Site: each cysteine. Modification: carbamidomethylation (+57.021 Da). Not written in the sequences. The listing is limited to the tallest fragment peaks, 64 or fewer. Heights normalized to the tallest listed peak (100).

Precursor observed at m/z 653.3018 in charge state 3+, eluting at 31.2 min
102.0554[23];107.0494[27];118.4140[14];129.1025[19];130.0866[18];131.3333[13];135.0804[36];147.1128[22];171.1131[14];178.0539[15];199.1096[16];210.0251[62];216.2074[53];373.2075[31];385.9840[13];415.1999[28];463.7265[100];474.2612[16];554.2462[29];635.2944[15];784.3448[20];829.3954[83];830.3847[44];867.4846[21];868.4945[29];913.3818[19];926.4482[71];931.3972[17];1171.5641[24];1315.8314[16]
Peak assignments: 147.11 is y1 | 373.21 is y3 | 474.26 is y4 | 829.40 is y7 | 415.20 is y7++ | 926.45 is y8 | 463.73 is y8++ | 199.11 is b2 | 931.40 is b9 | 129.10 is y1-H2O | 130.09 is y1-NH3 | 784.34 is b8-H2O | 913.38 is b9-H2O | 171.11 is a2 | 554.25 is internal PPEET | 102.06 is E immonium
Sequence: TPTENGTTETPPEETPEK [probable, 90%]
Theoretical neutral mass: 1956.8800 Da; Error: +1.8 ppm; Matched intensity: 58%; Bond coverage: 7 of 17; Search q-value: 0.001; Neutral mass: 1956.884 Da; Residues whose order the peaks leave open: T1-P2, T3-E9, P12-E14, P16-E17

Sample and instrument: Cleaved with trypsin. The measurements used Q Exactive as the mass spectrometer and HCD for fragmentation.